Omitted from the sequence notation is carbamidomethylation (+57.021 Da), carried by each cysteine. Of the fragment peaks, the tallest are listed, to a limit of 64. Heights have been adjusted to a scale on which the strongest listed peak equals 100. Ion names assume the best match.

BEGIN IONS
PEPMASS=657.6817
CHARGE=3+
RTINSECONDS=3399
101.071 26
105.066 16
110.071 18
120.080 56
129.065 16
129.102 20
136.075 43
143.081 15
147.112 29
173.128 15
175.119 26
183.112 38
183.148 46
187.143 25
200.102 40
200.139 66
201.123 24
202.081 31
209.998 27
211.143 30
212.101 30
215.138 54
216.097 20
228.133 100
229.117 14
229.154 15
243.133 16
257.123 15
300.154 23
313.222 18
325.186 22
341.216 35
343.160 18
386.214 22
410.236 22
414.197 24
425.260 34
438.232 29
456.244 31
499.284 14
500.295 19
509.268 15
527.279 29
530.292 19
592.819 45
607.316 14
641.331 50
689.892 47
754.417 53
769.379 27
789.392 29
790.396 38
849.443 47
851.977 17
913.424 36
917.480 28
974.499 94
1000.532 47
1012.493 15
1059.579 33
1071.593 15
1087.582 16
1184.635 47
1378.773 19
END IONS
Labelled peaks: {"175.12": "y1 +R", "425.26": "y3 +HI", "641.33": "y5 +TD", "754.42": "y6 +L", "917.48": "y7 +Y", "974.50": "y8 +G", "1087.58": "y9 +L", "1184.64": "y10 +P", "592.82": "y10 2+", "228.13": "b2 +QV", "341.22": "b3 +L", "410.24": "b4-H2O", "769.38": "b8-H2O", "101.07": "a1", "200.14": "a2", "313.22": "a3", "110.07": "immonium H", "136.08": "immonium Y"}
Proposed peptides:
1. QVLSQGSSPLGYLTDHIR [0.99]
Molecular formula: C86H139N25O28
Monoisotopic mass: 1970.0221 Da
Precursor error: +0.6 ppm
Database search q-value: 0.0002
Protein match: Uncharacterized protein LOC116296574 isoform X1 (LOC116296574, A0A6P8HYU6)
Protein positions: 733-750
Termini: one end was not made by the enzyme
Order not shown by the fragments: Q1-V2, S4-S8, T14-D15, H16-I17

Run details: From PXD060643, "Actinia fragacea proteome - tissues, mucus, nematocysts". Taxon: Actinia fragacea. The sample: extract: SDT buffer protein extract, trypsin digest. Enzymatic digestion was performed using trypsin. Instrument | Q Exactive HF.